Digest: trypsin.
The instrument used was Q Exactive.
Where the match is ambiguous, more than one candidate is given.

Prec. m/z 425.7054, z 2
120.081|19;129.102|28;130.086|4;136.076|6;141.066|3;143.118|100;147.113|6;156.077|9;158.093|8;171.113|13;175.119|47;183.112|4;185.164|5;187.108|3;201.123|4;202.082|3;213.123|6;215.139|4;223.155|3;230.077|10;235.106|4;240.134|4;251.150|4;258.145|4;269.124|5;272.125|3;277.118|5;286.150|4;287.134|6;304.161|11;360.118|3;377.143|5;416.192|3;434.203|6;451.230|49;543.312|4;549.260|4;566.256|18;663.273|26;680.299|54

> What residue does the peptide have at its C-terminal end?
R, that is, arginine.

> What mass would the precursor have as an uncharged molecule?
The neutral mass is 849.396 Da, from (m/z − 1.00728) × 2.

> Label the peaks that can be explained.
120.081: imm F, 143.118: a2+, 158.093: y1-NH3+, 171.113: b2+, 175.119: y1+, 202.082: int ND-CO, 230.077: int ND, 277.118: int FE, 286.150: y2-H2O+, 287.134: y2-NH3+, 304.161: y2+, 377.143: int NDF, 434.203: y3-NH3+, 451.230: y3+, 566.256: y4+, 663.273: y5-NH3+, 680.299: y5+

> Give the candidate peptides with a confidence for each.
GLNDFER
Confidence in the match: 99%
Competing matches: nothing close

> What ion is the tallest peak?
The ion a2+ gives the peak at m/z 143.118; it corresponds to the first 2 residues (GL), charge 1+, minus CO.

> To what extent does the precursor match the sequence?
Against the calculated m/z of 425.7063, the error is -2.2 ppm.

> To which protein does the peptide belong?
Large ribosomal subunit protein eL14 domain-containing protein (CC77DRAFT_954299, A0A177E1L5, Alternaria alternata), residues 516 to 522; the same sequence is also encoded elsewhere (other genes: 1).